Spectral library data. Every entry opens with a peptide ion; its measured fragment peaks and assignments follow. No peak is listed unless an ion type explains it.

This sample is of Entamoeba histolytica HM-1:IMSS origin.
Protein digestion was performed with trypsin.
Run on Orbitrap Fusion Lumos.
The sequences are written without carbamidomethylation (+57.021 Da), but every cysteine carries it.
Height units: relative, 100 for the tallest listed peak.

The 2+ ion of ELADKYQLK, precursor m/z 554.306
> m/z=129.102, height=65, label=y1-H2O
> m/z=130.086, height=23, label=y1-NH3
> m/z=136.076, height=36, label=imm(Y)
> m/z=147.113, height=46, label=y1
> m/z=215.139, height=100, label=a2
> m/z=225.123, height=11, label=b2-H2O
> m/z=243.134, height=19, label=b2
> m/z=260.197, height=20, label=y2
> m/z=433.242, height=20, label=y7^2
> m/z=489.785, height=11, label=y8^2
> m/z=545.301, height=40, label=p-H2O^2
> m/z=551.317, height=29, label=y4
> m/z=679.414, height=19, label=y5
> m/z=702.345, height=9, label=b6-H2O
> m/z=794.439, height=25, label=y6
> m/z=865.477, height=60, label=y7
Reliability: secure, 99%

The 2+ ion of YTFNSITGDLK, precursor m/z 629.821
> m/z=136.076, height=100, label=imm(Y)
> m/z=147.113, height=28, label=y1
> m/z=173.128, height=13, label=SI-CO internal
> m/z=201.123, height=8, label=SI internal
> m/z=215.139, height=6, label=IT internal
> m/z=221.129, height=16, label=TF-CO internal
> m/z=237.123, height=55, label=a2
> m/z=247.108, height=17, label=b2-H2O
> m/z=249.124, height=6, label=TF internal
> m/z=258.145, height=7, label=y5-H2O^2
> m/z=260.197, height=24, label=y2
> m/z=262.119, height=10, label=FN internal
> m/z=265.118, height=24, label=b2
> m/z=274.103, height=8, label=TGD internal
> m/z=349.151, height=5, label=FNS internal
> m/z=375.224, height=5, label=y3
> m/z=387.187, height=6, label=ITGD internal
> m/z=394.176, height=7, label=b3-H2O
> m/z=432.245, height=14, label=y4
> m/z=533.293, height=35, label=y5
> m/z=646.376, height=14, label=y6
> m/z=733.408, height=33, label=y7
> m/z=830.423, height=9, label=y8-NH3
> m/z=847.451, height=37, label=y8
> m/z=977.494, height=8, label=y9-NH3
> m/z=994.519, height=46, label=y9
> m/z=1095.566, height=16, label=y10
Reliability: secure, 99%

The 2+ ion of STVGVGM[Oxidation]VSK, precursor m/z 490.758
> m/z=129.102, height=80, label=y1-H2O
> m/z=130.086, height=35, label=y1-NH3
> m/z=147.113, height=100, label=y1
> m/z=161.092, height=20, label=a2
> m/z=171.076, height=11, label=b2-H2O
> m/z=189.087, height=24, label=b2
> m/z=234.145, height=7, label=y2
> m/z=270.144, height=11, label=b3-H2O
> m/z=345.179, height=5, label=b4
> m/z=473.273, height=9, label=y5-CH4SO
> m/z=537.271, height=20, label=y5
> m/z=572.339, height=7, label=y6-CH4SO
> m/z=629.362, height=26, label=y7-CH4SO
> m/z=636.338, height=12, label=y6
> m/z=693.359, height=45, label=y7
> m/z=728.427, height=12, label=y8-CH4SO
> m/z=792.429, height=12, label=y8
Reliability: secure, 99%

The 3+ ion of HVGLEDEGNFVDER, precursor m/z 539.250
> m/z=158.092, height=5, label=y1-NH3
> m/z=172.071, height=8, label=GN internal
> m/z=175.119, height=30, label=y1
> m/z=209.140, height=27, label=a2
> m/z=217.082, height=6, label=ED-CO internal
> m/z=227.067, height=6, label=ED-H2O internal
> m/z=237.135, height=36, label=b2
> m/z=245.077, height=15, label=ED internal
> m/z=276.146, height=4, label=b3-H2O
> m/z=286.151, height=4, label=y2-H2O
> m/z=287.135, height=3, label=y2-NH3
> m/z=294.156, height=10, label=b3
> m/z=304.162, height=100, label=y2
> m/z=333.166, height=4, label=y5^2
> m/z=379.246, height=9, label=a4
> m/z=401.179, height=5, label=y3-H2O
> m/z=402.163, height=3, label=y3-NH3
> m/z=407.240, height=28, label=b4
> m/z=419.189, height=70, label=y3
> m/z=508.288, height=6, label=a5
> m/z=518.257, height=45, label=y4
> m/z=536.283, height=27, label=b5
> m/z=549.748, height=3, label=b10^2
> m/z=633.298, height=7, label=b6-H2O
> m/z=651.309, height=45, label=b6
> m/z=665.325, height=36, label=y5
> m/z=762.340, height=9, label=b7-H2O
> m/z=779.366, height=9, label=y6
> m/z=780.355, height=16, label=b7
> m/z=809.382, height=3, label=a8
> m/z=819.362, height=22, label=b8-H2O
> m/z=836.389, height=18, label=y7
> m/z=837.378, height=22, label=b8
> m/z=923.421, height=4, label=a9
> m/z=934.396, height=4, label=b9-NH3
> m/z=948.408, height=4, label=y8-NH3
> m/z=951.416, height=22, label=b9
> m/z=1098.477, height=3, label=b10
Reliability: secure, 99%

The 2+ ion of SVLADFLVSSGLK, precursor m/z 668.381
> m/z=147.113, height=43, label=y1
> m/z=159.113, height=100, label=a2
> m/z=187.108, height=68, label=b2
> m/z=260.197, height=21, label=y2
> m/z=300.156, height=17, label=LAD internal
> m/z=300.189, height=24, label=b3
> m/z=317.218, height=7, label=y3
> m/z=334.140, height=5, label=ADF internal
> m/z=376.187, height=11, label=DFL internal
> m/z=404.250, height=10, label=y4
> m/z=447.224, height=6, label=LADF internal
> m/z=491.283, height=37, label=y5
> m/z=590.350, height=23, label=y6
> m/z=703.435, height=23, label=y7
> m/z=850.500, height=21, label=y8
> m/z=965.530, height=42, label=y9
> m/z=1036.566, height=56, label=y10
> m/z=1149.649, height=34, label=y11
Reliability: secure, 99%